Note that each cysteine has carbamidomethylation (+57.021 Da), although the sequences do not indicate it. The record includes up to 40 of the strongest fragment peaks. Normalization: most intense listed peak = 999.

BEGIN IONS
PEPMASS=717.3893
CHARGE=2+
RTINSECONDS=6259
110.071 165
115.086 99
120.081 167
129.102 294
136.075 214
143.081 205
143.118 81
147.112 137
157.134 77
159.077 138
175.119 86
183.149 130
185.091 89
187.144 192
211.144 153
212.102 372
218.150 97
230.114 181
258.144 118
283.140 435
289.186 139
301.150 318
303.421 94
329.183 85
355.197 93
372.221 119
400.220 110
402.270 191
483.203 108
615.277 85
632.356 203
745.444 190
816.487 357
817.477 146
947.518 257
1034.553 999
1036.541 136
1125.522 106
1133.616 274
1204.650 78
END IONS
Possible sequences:
1. AASAVSMALTEIAAK	99%
Formula: C61H108N16O21S
Theoretical neutral mass: 1432.7596 Da
Precursor error: +3.1 ppm
Species: Bacillus atrophaeus
Assignments: a2+ = 115.086, y1-H2O+ = 129.102, b2+ = 143.081, y1+ = 147.112, internal AS = 159.077, b3-H2O+ = 212.102, y2+ = 218.150, b3+ = 230.114, internal SAV = 258.144, b4-H2O+ = 283.140, y3+ = 289.186, b4+ = 301.150, internal ASAV = 329.183, a5+ = 372.221, b5+ = 400.220, y4+ = 402.270, y6+ = 632.356, y7+ = 745.444, y8+ = 816.487, y9+ = 947.518, y10+ = 1034.553, y11+ = 1133.616, y12+ = 1204.650

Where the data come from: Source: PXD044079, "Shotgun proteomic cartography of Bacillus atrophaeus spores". Sample from Bacillus atrophaeus ATCC 9372. Conditions of this sample: strain: ATCC 9372; material: spores; extract: SDS-PAGE single band, trypsin digest. The digestion used trypsin. The mass spectrometer was Q Exactive HF.